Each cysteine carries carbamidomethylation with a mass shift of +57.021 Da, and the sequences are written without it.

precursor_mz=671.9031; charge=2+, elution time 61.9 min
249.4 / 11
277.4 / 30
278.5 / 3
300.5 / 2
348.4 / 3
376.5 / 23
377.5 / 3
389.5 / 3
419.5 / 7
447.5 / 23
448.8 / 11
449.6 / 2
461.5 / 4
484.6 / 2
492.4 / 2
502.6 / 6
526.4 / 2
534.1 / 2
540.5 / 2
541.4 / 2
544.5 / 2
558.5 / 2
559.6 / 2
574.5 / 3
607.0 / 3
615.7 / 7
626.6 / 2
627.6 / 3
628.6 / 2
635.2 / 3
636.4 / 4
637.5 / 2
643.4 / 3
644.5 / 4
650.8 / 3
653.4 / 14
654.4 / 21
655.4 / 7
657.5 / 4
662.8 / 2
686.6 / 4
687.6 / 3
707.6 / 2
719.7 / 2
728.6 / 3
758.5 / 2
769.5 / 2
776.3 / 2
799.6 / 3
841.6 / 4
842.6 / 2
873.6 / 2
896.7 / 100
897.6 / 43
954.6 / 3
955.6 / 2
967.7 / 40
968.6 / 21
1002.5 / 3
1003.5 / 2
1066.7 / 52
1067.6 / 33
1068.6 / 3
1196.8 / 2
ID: FEVAPLALLIEK (99%)
Modifications: none; Explained intensity: 77%; Bond coverage: 8 of 11; Measured neutral mass: 1341.792 Da; Stretches of unproven order: F1-E2, I10-K12
Interpreted peaks:
249.4 / 11 <a2>
277.4 / 30 <b2>
278.5 / 3 <?>
300.5 / 2 <?>
348.4 / 3 <a3>
376.5 / 23 <b3>
377.5 / 3 <b3 M+1>
389.5 / 3 <y3>
419.5 / 7 <a4>
447.5 / 23 <b4>
448.8 / 11 <y8++>
449.6 / 2 <?>
461.5 / 4 <?>
484.6 / 2 <?>
492.4 / 2 <?>
502.6 / 6 <y4>
526.4 / 2 <?>
534.1 / 2 <?>
540.5 / 2 <?>
541.4 / 2 <?>
544.5 / 2 <b5>
558.5 / 2 <?>
559.6 / 2 <?>
574.5 / 3 <?>
607.0 / 3 <?>
615.7 / 7 <y5>
626.6 / 2 <?>
627.6 / 3 <?>
628.6 / 2 <?>
635.2 / 3 <?>
636.4 / 4 <?>
637.5 / 2 <?>
643.4 / 3 <?>
644.5 / 4 <?>
650.8 / 3 <?>
653.4 / 14 <?>
654.4 / 21 <?>
655.4 / 7 <?>
657.5 / 4 <b6>
662.8 / 2 <?>
686.6 / 4 <y6>
687.6 / 3 <?>
707.6 / 2 <?>
719.7 / 2 <?>
728.6 / 3 <b7>
758.5 / 2 <?>
769.5 / 2 <?>
776.3 / 2 <?>
799.6 / 3 <y7>
841.6 / 4 <b8>
842.6 / 2 <b8 M+1>
873.6 / 2 <?>
896.7 / 100 <y8>
897.6 / 43 <y8 M+1>
954.6 / 3 <b9>
955.6 / 2 <b9 M+1>
967.7 / 40 <y9>
968.6 / 21 <y9 M+1>
1002.5 / 3 <?>
1003.5 / 2 <?>
1066.7 / 52 <y10>
1067.6 / 33 <y10 M+1>
1068.6 / 3 <?>
1196.8 / 2 <?>

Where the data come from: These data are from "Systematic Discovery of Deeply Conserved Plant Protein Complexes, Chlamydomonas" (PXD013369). The specimen is from Chlamydomonas reinhardtii. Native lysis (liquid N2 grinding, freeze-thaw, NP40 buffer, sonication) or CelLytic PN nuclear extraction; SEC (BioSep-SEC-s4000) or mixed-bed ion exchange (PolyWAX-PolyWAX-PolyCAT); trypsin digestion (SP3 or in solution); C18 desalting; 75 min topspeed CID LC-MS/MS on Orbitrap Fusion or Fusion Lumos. Sample details: run type: fraction series; material: whole cells; fraction: 50. Digestion was done with trypsin. Fragmentation mode: CID. Fragment m/z values are accurate only to about 0.5.